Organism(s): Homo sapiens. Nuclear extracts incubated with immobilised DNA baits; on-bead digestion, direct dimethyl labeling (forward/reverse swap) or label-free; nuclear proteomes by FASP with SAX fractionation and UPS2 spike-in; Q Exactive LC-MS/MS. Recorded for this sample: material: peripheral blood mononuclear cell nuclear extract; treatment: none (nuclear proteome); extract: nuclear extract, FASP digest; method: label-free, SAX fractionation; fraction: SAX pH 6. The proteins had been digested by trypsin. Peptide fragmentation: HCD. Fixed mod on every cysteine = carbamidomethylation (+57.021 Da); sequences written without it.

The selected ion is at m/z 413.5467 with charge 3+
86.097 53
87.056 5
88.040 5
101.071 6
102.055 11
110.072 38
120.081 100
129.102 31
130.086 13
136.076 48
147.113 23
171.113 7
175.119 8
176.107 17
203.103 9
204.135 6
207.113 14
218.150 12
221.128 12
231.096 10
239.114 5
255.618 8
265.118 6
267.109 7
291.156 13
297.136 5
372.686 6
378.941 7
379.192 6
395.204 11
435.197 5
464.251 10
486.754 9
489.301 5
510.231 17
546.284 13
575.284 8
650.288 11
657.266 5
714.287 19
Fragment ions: y1 +K at 147.113; y2 +A at 218.150; y5 +TAV at 489.301; y10 2+ at 546.284; y1-H2O at 129.102; y1-NH3 at 130.086; y9-H2O 2+ at 486.754; a2 at 221.128; imm(D) at 88.040; imm(E) at 102.055; imm(F) at 120.081
Top hit: FTEEDKTAVAK
Confidence: probable, 90%
Mods: none | Calculated monoisotopic mass: 1237.6190 Da | Precursor error: -0.6 ppm | Intensity explained: 39% | Backbone bonds with an ion: 4 of 10 | Taxon: Homo sapiens